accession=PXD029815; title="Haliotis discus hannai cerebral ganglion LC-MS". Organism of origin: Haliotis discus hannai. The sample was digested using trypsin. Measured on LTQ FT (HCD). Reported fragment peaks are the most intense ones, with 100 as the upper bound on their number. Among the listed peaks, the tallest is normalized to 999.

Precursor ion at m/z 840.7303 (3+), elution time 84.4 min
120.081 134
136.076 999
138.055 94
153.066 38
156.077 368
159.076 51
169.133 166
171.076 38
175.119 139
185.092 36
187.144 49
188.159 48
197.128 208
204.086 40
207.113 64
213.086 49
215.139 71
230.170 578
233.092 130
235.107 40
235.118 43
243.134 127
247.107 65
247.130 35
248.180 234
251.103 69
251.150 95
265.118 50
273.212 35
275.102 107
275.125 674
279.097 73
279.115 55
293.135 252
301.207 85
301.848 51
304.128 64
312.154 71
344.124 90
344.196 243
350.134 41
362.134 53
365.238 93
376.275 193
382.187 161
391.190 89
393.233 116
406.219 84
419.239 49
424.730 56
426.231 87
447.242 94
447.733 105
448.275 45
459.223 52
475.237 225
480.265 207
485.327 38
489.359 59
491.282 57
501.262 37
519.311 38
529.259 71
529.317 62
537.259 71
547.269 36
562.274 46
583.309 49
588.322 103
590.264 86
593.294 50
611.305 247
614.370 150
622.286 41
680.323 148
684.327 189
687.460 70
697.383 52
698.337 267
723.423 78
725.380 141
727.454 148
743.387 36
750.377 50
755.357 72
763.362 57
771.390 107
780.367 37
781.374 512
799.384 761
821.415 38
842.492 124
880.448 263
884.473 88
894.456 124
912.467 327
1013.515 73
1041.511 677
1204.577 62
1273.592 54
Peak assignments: y1 156.077, y2 293.135, y3 406.219, y4 537.259, y5 684.327, y7 880.448, b1 393.233, b2 480.265, b3 611.305, b4 698.337, b5 799.384, b6 912.467, b7 1041.511, b8 1204.577, y2-H2O 275.125, b3-H2O 593.294, b4-H2O 680.323, b5-H2O 781.374, b6-H2O 894.456, b9-H2O 1273.592, a1 365.238, a3 583.309, a5 771.390, a6 884.473, a7 1013.515, internal SA 159.076, internal PV-CO 169.133, internal DP-CO 185.092, internal TL-CO 187.144, internal PV 197.128, internal AY-CO 207.113, internal DP 213.086, internal TL 215.139, internal YS-H2O 233.092, internal AY 235.107, internal LE 243.134, internal YS 251.103, internal IH 251.150, internal YD 279.097, internal FM 279.115, internal DPV 312.154, internal PVF 344.196, internal AYD 350.134, internal MIH 382.187, internal DPVF 459.223, internal PVFM 475.237, internal FMIH 529.259, internal PVFMI 588.322, internal PVFMIH 725.380, Imm-F 120.081, Imm-Y 136.076, tag ion 230.170
Top hit: (tmt)-YSMSTLEYSAYDPVFMIHH
Certainty: 99%
Also possible: none in contention
PTMs: a TMT 6/10/11-plex tag on the N-terminus
Formula: C113[13C]4H167N24[15N]O33S2
Monoisotopic mass: 2519.1704 Da
Matched intensity: 74%
Bonds covered: 14 of 18
Precursor neutral mass: 2519.169 Da
Peptide ends: one end was not made by the enzyme